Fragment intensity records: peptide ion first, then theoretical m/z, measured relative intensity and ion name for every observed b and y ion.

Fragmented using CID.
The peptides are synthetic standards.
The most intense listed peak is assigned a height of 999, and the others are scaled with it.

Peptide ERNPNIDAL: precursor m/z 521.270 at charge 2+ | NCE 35
203.139/80 (y2)
286.151/30 (b2)
318.166/100 (y3)
362.690/20 (b6 2+)
400.194/60 (b3)
420.204/60 (b7 2+)
431.250/30 (y4)
455.723/999 (b8 2+)
456.749/40 (y8 2+)
611.290/40 (b5)
642.346/40 (y6)
724.374/260 (b6)
756.389/40 (y7)
839.401/140 (b7)
910.438/120 (b8)

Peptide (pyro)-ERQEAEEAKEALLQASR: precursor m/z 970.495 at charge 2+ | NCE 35
333.188/50 (y3)
396.199/80 (b3)
444.251/40 (y8 2+)
461.247/100 (y4)
463.204/10 (b8 2+)
508.298/100 (y9 2+)
525.242/380 (b4)
527.252/10 (b9 2+)
574.331/250 (y5)
591.773/10 (b10 2+)
596.279/160 (b5)
608.338/30 (y11 2+)
627.291/30 (b11 2+)
683.833/30 (b12 2+)
687.415/190 (y6)
708.378/80 (y13 2+)
725.321/789 (b6)
740.376/70 (b13 2+)
758.452/999 (y7)
772.899/20 (y14 2+)
804.405/60 (b14 2+)
836.929/120 (y15 2+)
839.923/110 (b15 2+)
854.364/729 (b7)
883.439/40 (b16 2+)
887.495/410 (y8)
914.979/60 (y16 2+)
925.401/280 (b8)
1015.589/310 (y9)
1053.496/410 (b9)
1086.627/859 (y10)
1182.539/350 (b10)
1215.669/659 (y11)
1253.576/90 (b11)
1344.712/160 (y12)
1366.660/120 (b12)
1415.749/579 (y13)
1479.744/160 (b13)
1544.792/90 (y14)
1607.802/40 (b14)
1672.850/160 (y15)
1678.839/40 (b15)
1765.871/80 (b16)

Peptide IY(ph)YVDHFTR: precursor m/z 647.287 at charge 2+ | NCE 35
276.167/110 (y2)
338.164/40 (y5 2+)
357.121/599 (b2)
387.698/80 (y6 2+)
423.235/260 (y3)
469.230/200 (y7 2+)
509.707/60 (b7 2+)
520.184/569 (b3)
560.294/859 (y4)
590.745/999 (y8 2+)
619.253/719 (b4)
675.321/719 (y5)
734.280/220 (b5)
774.389/360 (y6)
871.339/200 (b6)
937.453/909 (y7)
1018.407/310 (b7)
1119.455/90 (b8)
1180.482/90 (y8)